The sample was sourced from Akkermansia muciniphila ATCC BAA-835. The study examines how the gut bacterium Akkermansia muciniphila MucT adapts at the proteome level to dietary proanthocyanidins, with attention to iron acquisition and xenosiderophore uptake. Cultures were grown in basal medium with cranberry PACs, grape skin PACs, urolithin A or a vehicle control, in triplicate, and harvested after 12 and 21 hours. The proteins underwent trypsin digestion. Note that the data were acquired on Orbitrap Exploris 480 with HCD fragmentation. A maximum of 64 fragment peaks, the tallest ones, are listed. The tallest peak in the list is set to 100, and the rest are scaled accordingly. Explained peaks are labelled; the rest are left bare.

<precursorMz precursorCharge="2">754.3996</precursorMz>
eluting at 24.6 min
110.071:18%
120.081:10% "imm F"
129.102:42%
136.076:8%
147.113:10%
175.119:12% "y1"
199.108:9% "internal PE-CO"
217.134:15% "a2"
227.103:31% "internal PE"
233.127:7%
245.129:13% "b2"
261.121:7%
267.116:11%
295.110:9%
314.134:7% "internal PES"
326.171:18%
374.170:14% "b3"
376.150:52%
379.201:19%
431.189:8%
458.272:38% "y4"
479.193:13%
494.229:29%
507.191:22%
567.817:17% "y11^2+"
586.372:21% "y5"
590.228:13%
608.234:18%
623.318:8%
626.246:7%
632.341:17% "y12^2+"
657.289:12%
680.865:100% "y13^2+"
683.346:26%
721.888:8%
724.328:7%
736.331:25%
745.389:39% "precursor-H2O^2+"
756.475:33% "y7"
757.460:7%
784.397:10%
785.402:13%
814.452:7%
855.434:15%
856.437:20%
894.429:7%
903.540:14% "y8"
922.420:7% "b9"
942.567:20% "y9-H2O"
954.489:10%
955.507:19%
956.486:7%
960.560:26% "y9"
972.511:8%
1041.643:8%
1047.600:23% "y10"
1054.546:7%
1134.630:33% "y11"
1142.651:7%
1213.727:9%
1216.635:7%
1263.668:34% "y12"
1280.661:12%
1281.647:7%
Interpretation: FPESSGFGIKPVSR
Certainty: confident
Calculated mass: 1506.7831 Da | Mass error: +1.0 ppm | Matched intensity: 48% | Bonds covered: 10 of 13 | From protein: Isocitrate dehydrogenase [NADP] (Amuc_1880, B2UN83) | Protein positions: 191-204 | Residues whose order the peaks leave open: G8-I9, P11-S13